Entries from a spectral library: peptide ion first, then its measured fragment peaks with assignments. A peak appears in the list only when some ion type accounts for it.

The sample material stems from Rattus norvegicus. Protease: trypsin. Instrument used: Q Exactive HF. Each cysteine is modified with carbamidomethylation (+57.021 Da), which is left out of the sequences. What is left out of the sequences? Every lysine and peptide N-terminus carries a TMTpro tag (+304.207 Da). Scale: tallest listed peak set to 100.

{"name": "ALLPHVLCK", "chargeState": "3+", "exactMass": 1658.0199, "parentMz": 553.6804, "mz_values": [110.0711,207.1238,235.1187,305.2141,334.1871,348.2563,376.2512,418.7690,451.3195,461.3405,489.3352,574.4244,602.4193,611.3494,699.4717,724.4340,823.5025,960.5630], "intensity_values": [14,11,9,7,3,2,9,9,25,2,34,4,100,24,10,31,6,12], "ion": ["imm(H)","int. PH-CO","int. PH","whole tag","int. PHV","a1","b1","b5++","y1","a2","b2","a3","b3","y2","b4","y3","y4","y5"]}
Conf.: confident, 99%

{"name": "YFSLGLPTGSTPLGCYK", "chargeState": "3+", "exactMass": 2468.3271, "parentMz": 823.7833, "mz_values": [120.0806,171.1126,181.0970,183.1490,199.1075,211.1439,238.1184,256.1294,268.1654,305.2141,343.1609,428.1955,440.2824,444.2086,451.3196,468.2774,587.3516,614.3828,615.3458,674.3829,684.3674,702.3780,774.4133,787.4669,797.4514,815.4617,831.4343,854.4714,872.4828,944.5191,957.5722,967.5569,985.5672,1041.5715,1124.6060,1142.6198,1183.6683,1229.6503,1240.6913,1286.6727,1327.7284,1410.7592,1428.7664,1484.7737], "intensity_values": [2,7,5,14,8,6,9,7,4,4,4,2,3,2,25,12,2,21,11,2,8,22,14,4,6,18,48,2,100,12,23,2,88,79,2,6,2,2,2,2,2,3,2,8], "ion": ["imm(F)","int. LG","int. PT-H2O","int. LP-CO","int. PT","int. LP","int. PTG-H2O","int. PTG","int. GLP","whole tag","int. PTGS","int. PLGC","a1","int. PTGST","y1","b1","a2","y2","b2","a3","b3-H2O","b3","y3","a4","b4-H2O","b4","y4","b5-H2O","b5","y5","a6","b6-H2O","b6","y6","y7-H2O","y7","b8","y8","b9","y9","b10","b11-H2O","b11","y11"]}
Conf.: confident, 99%